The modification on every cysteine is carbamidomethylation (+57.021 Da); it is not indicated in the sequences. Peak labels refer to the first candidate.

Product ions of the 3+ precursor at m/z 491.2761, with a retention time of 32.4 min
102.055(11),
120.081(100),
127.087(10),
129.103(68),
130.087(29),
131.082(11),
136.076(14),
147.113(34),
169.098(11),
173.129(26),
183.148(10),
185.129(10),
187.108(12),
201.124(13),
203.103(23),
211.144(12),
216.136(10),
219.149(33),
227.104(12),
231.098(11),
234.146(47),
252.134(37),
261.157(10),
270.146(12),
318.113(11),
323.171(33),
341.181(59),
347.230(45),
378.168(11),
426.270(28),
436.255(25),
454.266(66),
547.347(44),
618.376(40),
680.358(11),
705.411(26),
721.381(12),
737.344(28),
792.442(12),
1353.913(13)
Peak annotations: 147.113 is y1, 234.146 is y2, 347.230 is y3, 547.347 is y5, 618.376 is y6, 705.411 is y7, 792.442 is y8, 211.144 is b2, 454.266 is b5, 680.358 is b7, 129.103 is y1-H2O, 130.087 is y1-NH3, 216.136 is y2-H2O, 436.255 is b5-H2O, 183.148 is a2, 426.270 is a5, 252.134 is internal PAT-H2O, 270.146 is internal PAT, 341.181 is internal PATA, 102.055 is immonium E
Sequence: LPATAPESSASILSK [near certain, 99%]
Formula: C64H110N16O23
Calculated monoisotopic mass: 1470.7930 Da
Share of listed intensity explained: 61%
Bonds covered: 9 of 14
From protein: mitochondrial processing peptidase (SMACR_05811, A0A8S8ZMY7)
Residues: 181-195
Taxon: Sordaria macrospora

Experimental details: Species of origin: Sordaria macrospora. Conditions of this sample: genotype: wild type; medium: SWG medium. The enzyme used for digestion was trypsin. Fragmentation: HCD; instrument: Q Exactive HF.